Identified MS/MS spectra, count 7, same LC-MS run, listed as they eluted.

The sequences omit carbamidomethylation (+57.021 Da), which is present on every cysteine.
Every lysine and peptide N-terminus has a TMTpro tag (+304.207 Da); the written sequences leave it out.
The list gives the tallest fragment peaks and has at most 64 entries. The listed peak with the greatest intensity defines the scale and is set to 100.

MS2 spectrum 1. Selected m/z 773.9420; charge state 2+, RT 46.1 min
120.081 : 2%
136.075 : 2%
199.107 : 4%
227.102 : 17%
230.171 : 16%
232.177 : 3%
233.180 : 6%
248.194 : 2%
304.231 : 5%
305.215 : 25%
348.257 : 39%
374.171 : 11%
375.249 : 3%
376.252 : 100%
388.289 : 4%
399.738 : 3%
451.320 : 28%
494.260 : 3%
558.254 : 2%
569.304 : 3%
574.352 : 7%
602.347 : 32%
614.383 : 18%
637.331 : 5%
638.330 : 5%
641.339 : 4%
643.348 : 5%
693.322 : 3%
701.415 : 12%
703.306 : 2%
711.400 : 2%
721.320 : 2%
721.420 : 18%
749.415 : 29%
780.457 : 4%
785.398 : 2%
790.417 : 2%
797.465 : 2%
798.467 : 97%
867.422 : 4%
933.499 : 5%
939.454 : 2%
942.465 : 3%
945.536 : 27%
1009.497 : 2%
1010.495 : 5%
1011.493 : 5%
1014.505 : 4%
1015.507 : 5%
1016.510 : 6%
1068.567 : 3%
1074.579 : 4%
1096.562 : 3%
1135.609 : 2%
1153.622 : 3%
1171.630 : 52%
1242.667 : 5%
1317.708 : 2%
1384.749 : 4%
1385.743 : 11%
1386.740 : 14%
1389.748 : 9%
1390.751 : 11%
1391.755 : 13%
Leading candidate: APEFPSYK
Assignment confidence: 0.99
Other contenders: none in contention
Explained intensity: 75%; Protein match: Ubiquitin carboxyl-terminal hydrolase 48 (USP48, Q86UV5); Protein positions: 682-689
Ion assignments:
120.081 : 2% (imm(F))
136.075 : 2% (imm(Y))
199.107 : 4% (internal PE-CO)
227.102 : 17% (internal PE)
230.171 : 16% (unknown)
232.177 : 3% (unknown)
233.180 : 6% (unknown)
248.194 : 2% (unknown)
304.231 : 5% (unknown)
305.215 : 25% (tag ion)
348.257 : 39% (a1)
374.171 : 11% (internal PEF)
375.249 : 3% (unknown)
376.252 : 100% (b1)
388.289 : 4% (unknown)
399.738 : 3% (y4++)
451.320 : 28% (y1)
494.260 : 3% (unknown)
558.254 : 2% (internal PEFPS)
569.304 : 3% (unknown)
574.352 : 7% (a3)
602.347 : 32% (b3)
614.383 : 18% (y2)
637.331 : 5% (unknown)
638.330 : 5% (unknown)
641.339 : 4% (unknown)
643.348 : 5% (unknown)
693.322 : 3% (unknown)
701.415 : 12% (y3)
703.306 : 2% (unknown)
711.400 : 2% (unknown)
721.320 : 2% (internal PEFPSY)
721.420 : 18% (a4)
749.415 : 29% (b4)
780.457 : 4% (y4-H2O)
785.398 : 2% (unknown)
790.417 : 2% (unknown)
797.465 : 2% (unknown)
798.467 : 97% (y4)
867.422 : 4% (unknown)
933.499 : 5% (b6)
939.454 : 2% (unknown)
942.465 : 3% (unknown)
945.536 : 27% (y5)
1009.497 : 2% (unknown)
1010.495 : 5% (unknown)
1011.493 : 5% (unknown)
1014.505 : 4% (unknown)
1015.507 : 5% (unknown)
1016.510 : 6% (unknown)
1068.567 : 3% (a7)
1074.579 : 4% (y6)
1096.562 : 3% (b7)
1135.609 : 2% (unknown)
1153.622 : 3% (y7-H2O)
1171.630 : 52% (y7)
1242.667 : 5% (unknown)
1317.708 : 2% (unknown)
1384.749 : 4% (unknown)
1385.743 : 11% (unknown)
1386.740 : 14% (unknown)
1389.748 : 9% (unknown)
1390.751 : 11% (unknown)
1391.755 : 13% (unknown)

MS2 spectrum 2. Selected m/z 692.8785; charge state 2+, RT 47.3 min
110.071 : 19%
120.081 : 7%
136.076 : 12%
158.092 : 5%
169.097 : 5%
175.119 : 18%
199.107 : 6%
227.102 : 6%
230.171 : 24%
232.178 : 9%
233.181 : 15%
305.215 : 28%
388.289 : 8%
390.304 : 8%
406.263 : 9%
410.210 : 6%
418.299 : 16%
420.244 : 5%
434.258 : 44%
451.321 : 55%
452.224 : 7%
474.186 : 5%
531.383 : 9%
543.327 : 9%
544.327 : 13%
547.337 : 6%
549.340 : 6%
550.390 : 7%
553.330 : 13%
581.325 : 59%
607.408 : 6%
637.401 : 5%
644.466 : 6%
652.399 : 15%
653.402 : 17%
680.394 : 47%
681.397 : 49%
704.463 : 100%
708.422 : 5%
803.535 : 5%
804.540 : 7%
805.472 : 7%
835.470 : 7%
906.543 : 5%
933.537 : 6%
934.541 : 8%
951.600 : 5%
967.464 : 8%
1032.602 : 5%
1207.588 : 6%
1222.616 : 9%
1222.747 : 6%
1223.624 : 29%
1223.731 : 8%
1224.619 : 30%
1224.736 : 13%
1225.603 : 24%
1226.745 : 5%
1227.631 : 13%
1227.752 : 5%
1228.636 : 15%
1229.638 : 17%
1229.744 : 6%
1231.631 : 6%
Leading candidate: ILLCENYR
Assignment confidence: 0.90
Other contenders: none in contention
Explained intensity: 13%; Protein match: Probable helicase with zinc finger domain (HELZ, P42694); Protein positions: 860-867
Ion assignments:
110.071 : 19% (unknown)
120.081 : 7% (unknown)
136.076 : 12% (imm(Y))
158.092 : 5% (y1-NH3)
169.097 : 5% (unknown)
175.119 : 18% (y1)
199.107 : 6% (unknown)
227.102 : 6% (unknown)
230.171 : 24% (unknown)
232.178 : 9% (unknown)
233.181 : 15% (unknown)
305.215 : 28% (tag ion)
388.289 : 8% (unknown)
390.304 : 8% (a1)
406.263 : 9% (unknown)
410.210 : 6% (unknown)
418.299 : 16% (b1)
420.244 : 5% (unknown)
434.258 : 44% (unknown)
451.321 : 55% (unknown)
452.224 : 7% (y3)
474.186 : 5% (unknown)
531.383 : 9% (b2)
543.327 : 9% (unknown)
544.327 : 13% (unknown)
547.337 : 6% (unknown)
549.340 : 6% (unknown)
550.390 : 7% (unknown)
553.330 : 13% (unknown)
581.325 : 59% (unknown)
607.408 : 6% (unknown)
637.401 : 5% (unknown)
644.466 : 6% (b3)
652.399 : 15% (unknown)
653.402 : 17% (unknown)
680.394 : 47% (unknown)
681.397 : 49% (unknown)
704.463 : 100% (unknown)
708.422 : 5% (unknown)
803.535 : 5% (unknown)
804.540 : 7% (unknown)
805.472 : 7% (unknown)
835.470 : 7% (unknown)
906.543 : 5% (unknown)
933.537 : 6% (b5)
934.541 : 8% (unknown)
951.600 : 5% (unknown)
967.464 : 8% (y7)
1032.602 : 5% (unknown)
1207.588 : 6% (unknown)
1222.616 : 9% (unknown)
1222.747 : 6% (unknown)
1223.624 : 29% (unknown)
1223.731 : 8% (unknown)
1224.619 : 30% (unknown)
1224.736 : 13% (unknown)
1225.603 : 24% (unknown)
1226.745 : 5% (unknown)
1227.631 : 13% (unknown)
1227.752 : 5% (unknown)
1228.636 : 15% (unknown)
1229.638 : 17% (unknown)
1229.744 : 6% (unknown)
1231.631 : 6% (unknown)

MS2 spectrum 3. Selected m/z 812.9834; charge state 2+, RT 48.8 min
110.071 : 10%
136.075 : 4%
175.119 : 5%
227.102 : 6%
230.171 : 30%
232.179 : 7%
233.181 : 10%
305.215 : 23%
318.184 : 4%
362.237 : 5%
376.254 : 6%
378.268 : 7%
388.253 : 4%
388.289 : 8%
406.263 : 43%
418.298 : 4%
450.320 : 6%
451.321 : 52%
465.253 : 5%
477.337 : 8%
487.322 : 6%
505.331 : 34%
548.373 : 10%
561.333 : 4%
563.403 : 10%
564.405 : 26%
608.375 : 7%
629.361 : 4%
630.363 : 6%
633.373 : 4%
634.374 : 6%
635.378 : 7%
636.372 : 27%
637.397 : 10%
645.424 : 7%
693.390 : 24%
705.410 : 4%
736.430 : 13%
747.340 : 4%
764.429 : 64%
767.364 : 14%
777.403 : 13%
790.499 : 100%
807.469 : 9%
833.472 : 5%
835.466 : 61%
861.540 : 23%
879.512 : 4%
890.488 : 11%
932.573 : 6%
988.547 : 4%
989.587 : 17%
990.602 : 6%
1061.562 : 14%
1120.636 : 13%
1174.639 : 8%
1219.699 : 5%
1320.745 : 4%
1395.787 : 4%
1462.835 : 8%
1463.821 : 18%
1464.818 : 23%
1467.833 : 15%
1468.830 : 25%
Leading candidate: TVMGAAPELK
Assignment confidence: 0.99
Other contenders: none in contention
Explained intensity: 64%; Protein match: HEAT repeat-containing protein 5B (HEATR5B, Q9P2D3); Protein positions: 2023-2032
Ion assignments:
110.071 : 10% (unknown)
136.075 : 4% (unknown)
175.119 : 5% (unknown)
227.102 : 6% (internal PE)
230.171 : 30% (unknown)
232.179 : 7% (unknown)
233.181 : 10% (unknown)
305.215 : 23% (tag ion)
318.184 : 4% (unknown)
362.237 : 5% (unknown)
376.254 : 6% (unknown)
378.268 : 7% (a1)
388.253 : 4% (unknown)
388.289 : 8% (unknown)
406.263 : 43% (b1)
418.298 : 4% (unknown)
450.320 : 6% (unknown)
451.321 : 52% (y1)
465.253 : 5% (unknown)
477.337 : 8% (a2)
487.322 : 6% (b2-H2O)
505.331 : 34% (b2)
548.373 : 10% (unknown)
561.333 : 4% (unknown)
563.403 : 10% (unknown)
564.405 : 26% (y2)
608.375 : 7% (a3)
629.361 : 4% (unknown)
630.363 : 6% (unknown)
633.373 : 4% (unknown)
634.374 : 6% (unknown)
635.378 : 7% (unknown)
636.372 : 27% (b3)
637.397 : 10% (unknown)
645.424 : 7% (unknown)
693.390 : 24% (b4)
705.410 : 4% (unknown)
736.430 : 13% (a5)
747.340 : 4% (unknown)
764.429 : 64% (b5)
767.364 : 14% (unknown)
777.403 : 13% (unknown)
790.499 : 100% (y4)
807.469 : 9% (a6)
833.472 : 5% (unknown)
835.466 : 61% (b6)
861.540 : 23% (y5)
879.512 : 4% (unknown)
890.488 : 11% (unknown)
932.573 : 6% (y6)
988.547 : 4% (unknown)
989.587 : 17% (y7)
990.602 : 6% (unknown)
1061.562 : 14% (b8)
1120.636 : 13% (y8)
1174.639 : 8% (b9)
1219.699 : 5% (y9)
1320.745 : 4% (unknown)
1395.787 : 4% (unknown)
1462.835 : 8% (unknown)
1463.821 : 18% (unknown)
1464.818 : 23% (unknown)
1467.833 : 15% (unknown)
1468.830 : 25% (unknown)

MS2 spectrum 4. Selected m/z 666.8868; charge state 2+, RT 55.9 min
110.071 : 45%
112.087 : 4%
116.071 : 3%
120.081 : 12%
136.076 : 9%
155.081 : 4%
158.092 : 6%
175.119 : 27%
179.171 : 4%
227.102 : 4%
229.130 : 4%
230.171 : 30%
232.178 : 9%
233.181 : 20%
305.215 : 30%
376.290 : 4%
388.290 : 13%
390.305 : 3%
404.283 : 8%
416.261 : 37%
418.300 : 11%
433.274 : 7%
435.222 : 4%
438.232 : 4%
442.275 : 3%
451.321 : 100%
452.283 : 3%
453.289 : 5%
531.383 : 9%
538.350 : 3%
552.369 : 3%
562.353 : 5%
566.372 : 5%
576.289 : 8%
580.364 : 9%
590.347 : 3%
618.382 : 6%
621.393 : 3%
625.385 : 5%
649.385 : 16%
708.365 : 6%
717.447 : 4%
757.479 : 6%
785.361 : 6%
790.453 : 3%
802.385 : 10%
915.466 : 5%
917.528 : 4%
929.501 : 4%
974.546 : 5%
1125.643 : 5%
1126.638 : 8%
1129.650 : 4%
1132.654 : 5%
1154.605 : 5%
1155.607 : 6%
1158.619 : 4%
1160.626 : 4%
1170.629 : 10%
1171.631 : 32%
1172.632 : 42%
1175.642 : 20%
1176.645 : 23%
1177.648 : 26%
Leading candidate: LLPELCQR
Assignment confidence: 0.90
Other contenders: none in contention
Explained intensity: 17%; Protein match: BLOC-2 complex member HPS3 (HPS3, Q969F9); Protein positions: 939-946
Ion assignments:
110.071 : 45% (unknown)
112.087 : 4% (imm(R-NH3))
116.071 : 3% (unknown)
120.081 : 12% (unknown)
136.076 : 9% (unknown)
155.081 : 4% (unknown)
158.092 : 6% (y1-NH3)
175.119 : 27% (y1)
179.171 : 4% (unknown)
227.102 : 4% (unknown)
229.130 : 4% (unknown)
230.171 : 30% (unknown)
232.178 : 9% (unknown)
233.181 : 20% (unknown)
305.215 : 30% (tag ion)
376.290 : 4% (unknown)
388.290 : 13% (unknown)
390.305 : 3% (a1)
404.283 : 8% (unknown)
416.261 : 37% (unknown)
418.300 : 11% (b1)
433.274 : 7% (unknown)
435.222 : 4% (unknown)
438.232 : 4% (unknown)
442.275 : 3% (unknown)
451.321 : 100% (unknown)
452.283 : 3% (unknown)
453.289 : 5% (unknown)
531.383 : 9% (b2)
538.350 : 3% (unknown)
552.369 : 3% (unknown)
562.353 : 5% (unknown)
566.372 : 5% (unknown)
576.289 : 8% (y4)
580.364 : 9% (unknown)
590.347 : 3% (unknown)
618.382 : 6% (unknown)
621.393 : 3% (unknown)
625.385 : 5% (unknown)
649.385 : 16% (unknown)
708.365 : 6% (unknown)
717.447 : 4% (unknown)
757.479 : 6% (b4)
785.361 : 6% (y6-NH3)
790.453 : 3% (unknown)
802.385 : 10% (y6)
915.466 : 5% (y7)
917.528 : 4% (unknown)
929.501 : 4% (unknown)
974.546 : 5% (unknown)
1125.643 : 5% (unknown)
1126.638 : 8% (unknown)
1129.650 : 4% (unknown)
1132.654 : 5% (unknown)
1154.605 : 5% (unknown)
1155.607 : 6% (unknown)
1158.619 : 4% (unknown)
1160.626 : 4% (unknown)
1170.629 : 10% (unknown)
1171.631 : 32% (unknown)
1172.632 : 42% (unknown)
1175.642 : 20% (unknown)
1176.645 : 23% (unknown)
1177.648 : 26% (unknown)

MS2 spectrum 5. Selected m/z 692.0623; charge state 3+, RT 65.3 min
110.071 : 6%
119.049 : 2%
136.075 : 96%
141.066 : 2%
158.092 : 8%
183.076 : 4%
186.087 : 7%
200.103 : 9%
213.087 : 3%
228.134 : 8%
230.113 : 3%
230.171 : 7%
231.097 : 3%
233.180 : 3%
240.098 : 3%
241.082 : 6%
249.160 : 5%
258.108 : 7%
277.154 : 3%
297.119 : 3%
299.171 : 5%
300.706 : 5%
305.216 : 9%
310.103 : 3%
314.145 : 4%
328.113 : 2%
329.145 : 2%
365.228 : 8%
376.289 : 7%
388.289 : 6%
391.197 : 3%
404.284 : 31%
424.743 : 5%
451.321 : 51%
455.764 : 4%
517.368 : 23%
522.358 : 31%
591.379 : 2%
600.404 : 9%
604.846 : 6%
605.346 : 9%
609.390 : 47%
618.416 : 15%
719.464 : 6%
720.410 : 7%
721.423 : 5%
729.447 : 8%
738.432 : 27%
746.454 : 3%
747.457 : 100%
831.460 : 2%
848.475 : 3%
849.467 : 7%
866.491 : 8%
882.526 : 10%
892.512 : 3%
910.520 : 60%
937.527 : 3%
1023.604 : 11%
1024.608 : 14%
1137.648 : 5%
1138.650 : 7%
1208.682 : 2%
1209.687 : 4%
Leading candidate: VITEYLNAQESAK
Assignment confidence: 0.99
Other contenders: none in contention
Explained intensity: 86%; Protein match: Staphylococcal nuclease domain-containing protein 1 (SND1, Q7KZF4); Protein positions: 874-886
Ion assignments:
110.071 : 6% (unknown)
119.049 : 2% (unknown)
136.075 : 96% (imm(Y))
141.066 : 2% (unknown)
158.092 : 8% (internal NA-CO)
183.076 : 4% (unknown)
186.087 : 7% (internal NA)
200.103 : 9% (internal AQ)
213.087 : 3% (internal TE-H2O)
228.134 : 8% (internal LN)
230.113 : 3% (internal QE-CO)
230.171 : 7% (unknown)
231.097 : 3% (internal TE)
233.180 : 3% (unknown)
240.098 : 3% (internal QE-H2O)
241.082 : 6% (unknown)
249.160 : 5% (internal YL-CO)
258.108 : 7% (internal QE)
277.154 : 3% (internal YL)
297.119 : 3% (unknown)
299.171 : 5% (internal LNA)
300.706 : 5% (unknown)
305.216 : 9% (tag ion)
310.103 : 3% (unknown)
314.145 : 4% (internal NAQ)
328.113 : 2% (unknown)
329.145 : 2% (internal AQE)
365.228 : 8% (unknown)
376.289 : 7% (a1)
388.289 : 6% (unknown)
391.197 : 3% (internal YLN)
404.284 : 31% (b1)
424.743 : 5% (y5-H2O++)
451.321 : 51% (y1)
455.764 : 4% (unknown)
517.368 : 23% (b2)
522.358 : 31% (y2)
591.379 : 2% (y3-H2O)
600.404 : 9% (b3-H2O)
604.846 : 6% (unknown)
605.346 : 9% (unknown)
609.390 : 47% (y3)
618.416 : 15% (b3)
719.464 : 6% (a4)
720.410 : 7% (unknown)
721.423 : 5% (unknown)
729.447 : 8% (b4-H2O)
738.432 : 27% (y4)
746.454 : 3% (unknown)
747.457 : 100% (b4)
831.460 : 2% (unknown)
848.475 : 3% (y5-H2O)
849.467 : 7% (y5-NH3)
866.491 : 8% (y5)
882.526 : 10% (a5)
892.512 : 3% (b5-H2O)
910.520 : 60% (b5)
937.527 : 3% (y6)
1023.604 : 11% (b6)
1024.608 : 14% (b6 iso1)
1137.648 : 5% (b7)
1138.650 : 7% (unknown)
1208.682 : 2% (b8)
1209.687 : 4% (unknown)

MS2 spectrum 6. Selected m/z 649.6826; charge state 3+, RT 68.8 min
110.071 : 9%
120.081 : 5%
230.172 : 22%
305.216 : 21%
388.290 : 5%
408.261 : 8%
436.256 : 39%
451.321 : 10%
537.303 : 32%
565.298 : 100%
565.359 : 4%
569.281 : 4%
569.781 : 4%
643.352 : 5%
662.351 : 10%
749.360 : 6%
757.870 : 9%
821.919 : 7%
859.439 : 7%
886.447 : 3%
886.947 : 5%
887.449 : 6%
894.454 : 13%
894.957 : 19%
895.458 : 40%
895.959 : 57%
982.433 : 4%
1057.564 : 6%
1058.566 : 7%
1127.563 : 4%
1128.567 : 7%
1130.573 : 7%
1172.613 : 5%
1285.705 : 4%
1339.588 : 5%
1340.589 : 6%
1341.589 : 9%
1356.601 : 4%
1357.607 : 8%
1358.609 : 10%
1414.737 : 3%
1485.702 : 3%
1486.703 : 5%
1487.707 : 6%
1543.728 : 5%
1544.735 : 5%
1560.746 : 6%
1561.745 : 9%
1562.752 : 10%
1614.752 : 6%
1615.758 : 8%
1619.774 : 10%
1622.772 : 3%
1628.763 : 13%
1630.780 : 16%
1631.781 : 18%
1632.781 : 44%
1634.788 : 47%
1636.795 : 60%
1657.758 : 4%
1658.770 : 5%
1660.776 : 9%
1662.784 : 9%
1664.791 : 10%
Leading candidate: MPQTM[Oxidation]TVCQVK
Assignment confidence: 0.85
Other contenders: none in contention
Explained intensity: 10%; Protein match: 5'-3' exoribonuclease 1 (XRN1, Q8IZH2); Protein positions: 1465-1475
Ion assignments:
110.071 : 9% (unknown)
120.081 : 5% (unknown)
230.172 : 22% (unknown)
305.216 : 21% (tag ion)
388.290 : 5% (unknown)
408.261 : 8% (a1)
436.256 : 39% (b1)
451.321 : 10% (y1)
537.303 : 32% (unknown)
565.298 : 100% (unknown)
565.359 : 4% (unknown)
569.281 : 4% (unknown)
569.781 : 4% (unknown)
643.352 : 5% (b3-H2O)
662.351 : 10% (unknown)
749.360 : 6% (unknown)
757.870 : 9% (unknown)
821.919 : 7% (unknown)
859.439 : 7% (unknown)
886.447 : 3% (unknown)
886.947 : 5% (unknown)
887.449 : 6% (unknown)
894.454 : 13% (unknown)
894.957 : 19% (unknown)
895.458 : 40% (unknown)
895.959 : 57% (unknown)
982.433 : 4% (unknown)
1057.564 : 6% (unknown)
1058.566 : 7% (unknown)
1127.563 : 4% (unknown)
1128.567 : 7% (unknown)
1130.573 : 7% (unknown)
1172.613 : 5% (unknown)
1285.705 : 4% (unknown)
1339.588 : 5% (unknown)
1340.589 : 6% (unknown)
1341.589 : 9% (unknown)
1356.601 : 4% (unknown)
1357.607 : 8% (unknown)
1358.609 : 10% (unknown)
1414.737 : 3% (y9)
1485.702 : 3% (unknown)
1486.703 : 5% (unknown)
1487.707 : 6% (unknown)
1543.728 : 5% (unknown)
1544.735 : 5% (unknown)
1560.746 : 6% (unknown)
1561.745 : 9% (unknown)
1562.752 : 10% (unknown)
1614.752 : 6% (unknown)
1615.758 : 8% (unknown)
1619.774 : 10% (unknown)
1622.772 : 3% (unknown)
1628.763 : 13% (unknown)
1630.780 : 16% (unknown)
1631.781 : 18% (unknown)
1632.781 : 44% (unknown)
1634.788 : 47% (unknown)
1636.795 : 60% (unknown)
1657.758 : 4% (unknown)
1658.770 : 5% (unknown)
1660.776 : 9% (unknown)
1662.784 : 9% (unknown)
1664.791 : 10% (unknown)

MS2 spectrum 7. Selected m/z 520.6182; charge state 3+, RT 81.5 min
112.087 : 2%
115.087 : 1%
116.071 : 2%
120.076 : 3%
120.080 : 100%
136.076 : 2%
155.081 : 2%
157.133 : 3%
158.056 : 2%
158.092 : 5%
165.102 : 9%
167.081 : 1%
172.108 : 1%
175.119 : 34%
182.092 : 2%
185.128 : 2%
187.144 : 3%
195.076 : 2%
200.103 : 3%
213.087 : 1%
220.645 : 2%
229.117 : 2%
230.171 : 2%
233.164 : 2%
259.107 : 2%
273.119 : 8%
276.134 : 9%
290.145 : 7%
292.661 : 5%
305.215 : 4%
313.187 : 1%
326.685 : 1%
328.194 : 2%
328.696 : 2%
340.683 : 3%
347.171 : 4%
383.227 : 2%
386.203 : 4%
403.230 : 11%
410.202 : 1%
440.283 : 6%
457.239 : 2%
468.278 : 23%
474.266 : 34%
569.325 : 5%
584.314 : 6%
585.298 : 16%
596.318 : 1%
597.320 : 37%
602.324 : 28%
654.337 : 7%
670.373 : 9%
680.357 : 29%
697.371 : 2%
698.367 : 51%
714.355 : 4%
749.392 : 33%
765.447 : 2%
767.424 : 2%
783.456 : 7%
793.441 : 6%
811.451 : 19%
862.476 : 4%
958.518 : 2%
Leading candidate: YETLFQALDR
Assignment confidence: 0.99
Other contenders: none in contention
Explained intensity: 89%; Protein match: Mitochondrial adenyl nucleotide antiporter SLC25A24 (SLC25A24, Q6NUK1); Protein positions: 24-33
Ion assignments:
112.087 : 2% (imm(R-NH3))
115.087 : 1% (unknown)
116.071 : 2% (unknown)
120.076 : 3% (unknown)
120.080 : 100% (imm(F))
136.076 : 2% (imm(Y))
155.081 : 2% (unknown)
157.133 : 3% (internal AL-CO)
158.056 : 2% (unknown)
158.092 : 5% (y1-NH3)
165.102 : 9% (unknown)
167.081 : 1% (unknown)
172.108 : 1% (internal QA-CO)
175.119 : 34% (y1)
182.092 : 2% (unknown)
185.128 : 2% (internal AL)
187.144 : 3% (unknown)
195.076 : 2% (unknown)
200.103 : 3% (internal QA)
213.087 : 1% (unknown)
220.645 : 2% (unknown)
229.117 : 2% (internal LD)
230.171 : 2% (unknown)
233.164 : 2% (unknown)
259.107 : 2% (unknown)
273.119 : 8% (y2-NH3)
276.134 : 9% (internal FQ)
290.145 : 7% (y2)
292.661 : 5% (y5-H2O++)
305.215 : 4% (tag ion)
313.187 : 1% (internal QAL)
326.685 : 1% (unknown)
328.194 : 2% (unknown)
328.696 : 2% (unknown)
340.683 : 3% (unknown)
347.171 : 4% (internal FQA)
383.227 : 2% (unknown)
386.203 : 4% (y3-NH3)
403.230 : 11% (y3)
410.202 : 1% (unknown)
440.283 : 6% (a1)
457.239 : 2% (y4-NH3)
468.278 : 23% (b1)
474.266 : 34% (y4)
569.325 : 5% (a2)
584.314 : 6% (y5-H2O)
585.298 : 16% (y5-NH3)
596.318 : 1% (unknown)
597.320 : 37% (b2)
602.324 : 28% (y5)
654.337 : 7% (unknown)
670.373 : 9% (a3)
680.357 : 29% (b3-H2O)
697.371 : 2% (unknown)
698.367 : 51% (b3)
714.355 : 4% (unknown)
749.392 : 33% (y6)
765.447 : 2% (unknown)
767.424 : 2% (unknown)
783.456 : 7% (a4)
793.441 : 6% (b4-H2O)
811.451 : 19% (b4)
862.476 : 4% (y7)
958.518 : 2% (b5)

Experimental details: This one is from Homo sapiens. Sample details: material: cells. Proteins were proteolysed with trypsin. Precursor fragmentation: HCD.